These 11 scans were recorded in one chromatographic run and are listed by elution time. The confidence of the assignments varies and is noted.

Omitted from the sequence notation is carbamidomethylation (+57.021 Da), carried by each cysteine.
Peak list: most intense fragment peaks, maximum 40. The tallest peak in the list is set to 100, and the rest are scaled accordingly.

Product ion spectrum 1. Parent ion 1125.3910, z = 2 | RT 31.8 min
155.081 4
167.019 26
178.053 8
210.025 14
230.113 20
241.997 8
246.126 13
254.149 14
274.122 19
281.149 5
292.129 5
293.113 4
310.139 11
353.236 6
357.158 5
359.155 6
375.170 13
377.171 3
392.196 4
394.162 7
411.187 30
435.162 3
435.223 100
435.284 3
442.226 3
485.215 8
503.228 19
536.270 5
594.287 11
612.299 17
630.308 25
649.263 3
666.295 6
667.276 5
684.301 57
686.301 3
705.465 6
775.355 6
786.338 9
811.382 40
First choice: unidentified

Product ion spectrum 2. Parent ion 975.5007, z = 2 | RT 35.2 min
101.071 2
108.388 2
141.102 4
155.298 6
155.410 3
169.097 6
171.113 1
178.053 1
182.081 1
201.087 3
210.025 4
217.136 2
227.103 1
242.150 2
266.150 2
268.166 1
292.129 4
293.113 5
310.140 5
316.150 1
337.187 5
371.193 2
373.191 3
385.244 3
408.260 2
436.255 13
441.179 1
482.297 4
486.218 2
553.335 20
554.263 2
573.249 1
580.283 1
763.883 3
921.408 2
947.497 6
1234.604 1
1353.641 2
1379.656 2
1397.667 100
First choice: not identified

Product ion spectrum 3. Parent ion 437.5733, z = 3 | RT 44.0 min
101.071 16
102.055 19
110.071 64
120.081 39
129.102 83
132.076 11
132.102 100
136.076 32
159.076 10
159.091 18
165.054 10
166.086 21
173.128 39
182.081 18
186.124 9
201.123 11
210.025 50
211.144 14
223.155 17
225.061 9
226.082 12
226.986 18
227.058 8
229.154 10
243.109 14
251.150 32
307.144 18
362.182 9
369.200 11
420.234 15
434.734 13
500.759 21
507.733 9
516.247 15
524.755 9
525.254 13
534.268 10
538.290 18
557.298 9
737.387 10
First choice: no confident match

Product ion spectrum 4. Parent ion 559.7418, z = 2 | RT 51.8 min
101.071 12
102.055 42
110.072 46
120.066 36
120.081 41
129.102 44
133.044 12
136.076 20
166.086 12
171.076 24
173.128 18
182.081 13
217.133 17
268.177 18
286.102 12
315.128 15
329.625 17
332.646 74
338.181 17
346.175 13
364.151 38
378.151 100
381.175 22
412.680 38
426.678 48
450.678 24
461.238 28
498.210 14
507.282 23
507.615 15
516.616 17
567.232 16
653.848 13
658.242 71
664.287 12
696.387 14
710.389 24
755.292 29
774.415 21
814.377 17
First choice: unassigned

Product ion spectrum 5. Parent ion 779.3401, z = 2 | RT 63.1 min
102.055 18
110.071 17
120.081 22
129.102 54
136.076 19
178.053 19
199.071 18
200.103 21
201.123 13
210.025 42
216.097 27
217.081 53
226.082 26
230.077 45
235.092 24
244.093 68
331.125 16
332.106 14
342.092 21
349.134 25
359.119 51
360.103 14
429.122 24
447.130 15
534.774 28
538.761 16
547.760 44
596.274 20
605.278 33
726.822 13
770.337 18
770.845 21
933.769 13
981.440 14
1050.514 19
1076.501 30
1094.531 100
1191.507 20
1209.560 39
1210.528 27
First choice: none found

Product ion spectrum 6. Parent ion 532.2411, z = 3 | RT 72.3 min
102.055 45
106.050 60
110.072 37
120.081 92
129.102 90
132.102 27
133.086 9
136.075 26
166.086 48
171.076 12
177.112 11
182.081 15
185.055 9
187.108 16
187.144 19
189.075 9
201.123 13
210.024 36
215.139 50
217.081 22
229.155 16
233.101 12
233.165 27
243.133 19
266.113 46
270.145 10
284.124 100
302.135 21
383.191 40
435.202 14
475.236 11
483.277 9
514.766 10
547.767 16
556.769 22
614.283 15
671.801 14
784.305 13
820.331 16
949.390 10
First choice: unidentified

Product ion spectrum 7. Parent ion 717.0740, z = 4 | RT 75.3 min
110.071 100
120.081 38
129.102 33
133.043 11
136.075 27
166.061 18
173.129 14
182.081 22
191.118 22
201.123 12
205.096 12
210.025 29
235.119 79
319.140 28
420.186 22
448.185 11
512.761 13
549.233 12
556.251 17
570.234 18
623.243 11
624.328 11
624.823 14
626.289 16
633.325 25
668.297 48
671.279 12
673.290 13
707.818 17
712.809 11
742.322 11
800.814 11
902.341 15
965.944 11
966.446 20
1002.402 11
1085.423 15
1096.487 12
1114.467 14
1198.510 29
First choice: no reliable match

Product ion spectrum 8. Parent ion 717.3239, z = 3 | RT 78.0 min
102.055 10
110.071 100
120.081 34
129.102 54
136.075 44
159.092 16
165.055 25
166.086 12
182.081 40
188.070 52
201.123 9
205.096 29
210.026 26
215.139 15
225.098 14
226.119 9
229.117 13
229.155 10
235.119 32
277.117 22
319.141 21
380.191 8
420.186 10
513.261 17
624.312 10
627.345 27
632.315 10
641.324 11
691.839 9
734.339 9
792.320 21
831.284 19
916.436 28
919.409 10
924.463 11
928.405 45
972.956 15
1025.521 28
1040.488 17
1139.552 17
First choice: HSLMDRALTPQCGSGEDLY, 90%
Molecular formula: C89H140N26O32S2 | Monoisotopic mass: 2148.9568 Da | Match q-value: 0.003 | Organism: Homo sapiens
Identified fragments: 102.055 [E immonium]; 110.071 [H immonium]; 136.075 [Y immonium]; 182.081 [y1]; 225.098 [b2]; 235.119 [b4^2]; 513.261 [b9^2]; 734.339 [b13^2]; 919.409 [b17-H2O^2]; 924.463 [b8]; 928.405 [b17^2]; 1025.521 [b9]

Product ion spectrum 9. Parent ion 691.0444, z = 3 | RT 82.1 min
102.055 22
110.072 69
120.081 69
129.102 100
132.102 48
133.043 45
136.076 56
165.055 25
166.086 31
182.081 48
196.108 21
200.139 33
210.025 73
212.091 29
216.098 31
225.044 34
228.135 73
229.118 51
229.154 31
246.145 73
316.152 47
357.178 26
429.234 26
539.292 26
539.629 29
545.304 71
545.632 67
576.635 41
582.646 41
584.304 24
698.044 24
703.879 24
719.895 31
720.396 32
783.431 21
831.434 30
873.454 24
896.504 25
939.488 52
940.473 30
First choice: no confident match

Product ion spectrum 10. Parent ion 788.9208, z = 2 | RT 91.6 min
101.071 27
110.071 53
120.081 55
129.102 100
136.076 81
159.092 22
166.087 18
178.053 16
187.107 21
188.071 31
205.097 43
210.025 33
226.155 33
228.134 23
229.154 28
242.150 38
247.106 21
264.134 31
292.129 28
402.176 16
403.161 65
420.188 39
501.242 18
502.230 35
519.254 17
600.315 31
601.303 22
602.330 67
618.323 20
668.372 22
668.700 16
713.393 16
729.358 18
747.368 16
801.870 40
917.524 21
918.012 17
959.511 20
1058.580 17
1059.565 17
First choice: unidentified

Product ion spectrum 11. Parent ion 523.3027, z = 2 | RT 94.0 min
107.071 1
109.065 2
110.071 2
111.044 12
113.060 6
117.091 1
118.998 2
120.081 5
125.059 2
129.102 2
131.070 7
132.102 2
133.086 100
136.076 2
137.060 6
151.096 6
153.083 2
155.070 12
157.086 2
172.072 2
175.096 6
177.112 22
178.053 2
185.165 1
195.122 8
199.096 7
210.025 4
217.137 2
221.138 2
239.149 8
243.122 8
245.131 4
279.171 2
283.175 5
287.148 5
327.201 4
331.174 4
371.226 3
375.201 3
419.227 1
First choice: no peptide assigned

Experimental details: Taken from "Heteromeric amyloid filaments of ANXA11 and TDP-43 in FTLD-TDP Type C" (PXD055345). The biological material was derived from Homo sapiens. Recorded for this sample: material: prefrontal cortex, sarkosyl-insoluble filament extract; clinical group: FTLD-TDP type C; extract: sarkosyl-insoluble, chymotrypsin digest; fraction: 1. The sample was digested using chymotrypsin. Fragmentation was carried out by HCD, with Q Exactive Plus as the instrument.